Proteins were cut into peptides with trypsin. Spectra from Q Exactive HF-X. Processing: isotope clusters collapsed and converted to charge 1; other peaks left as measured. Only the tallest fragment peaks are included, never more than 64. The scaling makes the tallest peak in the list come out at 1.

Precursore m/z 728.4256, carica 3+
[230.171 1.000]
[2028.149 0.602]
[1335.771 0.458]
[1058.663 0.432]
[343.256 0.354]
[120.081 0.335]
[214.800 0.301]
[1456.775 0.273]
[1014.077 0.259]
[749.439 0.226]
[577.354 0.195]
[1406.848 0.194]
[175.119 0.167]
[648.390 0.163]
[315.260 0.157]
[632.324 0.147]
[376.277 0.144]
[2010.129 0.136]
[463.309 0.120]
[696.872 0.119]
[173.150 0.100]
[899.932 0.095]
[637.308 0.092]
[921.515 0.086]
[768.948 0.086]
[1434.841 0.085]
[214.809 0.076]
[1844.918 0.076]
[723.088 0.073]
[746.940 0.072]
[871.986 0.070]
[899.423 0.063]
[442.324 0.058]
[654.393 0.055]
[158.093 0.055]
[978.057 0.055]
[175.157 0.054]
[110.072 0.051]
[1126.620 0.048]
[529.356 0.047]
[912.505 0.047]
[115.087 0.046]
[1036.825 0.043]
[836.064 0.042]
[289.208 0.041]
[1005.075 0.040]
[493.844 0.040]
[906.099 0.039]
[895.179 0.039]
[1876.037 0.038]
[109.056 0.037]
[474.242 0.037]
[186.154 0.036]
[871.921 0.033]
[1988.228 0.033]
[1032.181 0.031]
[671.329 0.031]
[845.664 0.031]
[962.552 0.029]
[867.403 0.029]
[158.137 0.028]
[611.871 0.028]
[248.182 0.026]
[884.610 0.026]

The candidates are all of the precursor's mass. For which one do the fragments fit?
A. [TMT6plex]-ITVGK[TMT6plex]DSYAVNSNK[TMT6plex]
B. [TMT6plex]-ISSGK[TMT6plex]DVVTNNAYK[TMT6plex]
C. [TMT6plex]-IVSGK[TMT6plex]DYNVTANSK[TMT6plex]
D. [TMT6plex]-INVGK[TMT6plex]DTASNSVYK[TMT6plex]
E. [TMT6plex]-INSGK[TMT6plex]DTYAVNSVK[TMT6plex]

It's C: [TMT6plex]-IVSGK[TMT6plex]DYNVTANSK[TMT6plex]. b and y ions matched in the spectrum: 4 for A, 2 for B, 12 for C, 2 for D and 2 for E.

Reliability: 99%
Ions assigned: 230.171: intact tag, 315.260: a1, 343.256: b1, 376.277: y1, 442.324: b2, 463.309: y2, 529.356: b3, 577.354: y3, 648.390: y4, 749.439: y5, 912.505: y13-NH3++, 962.552: y7, 1058.663: b6, 1335.771: b8, 1406.848: a9, 1434.841: b9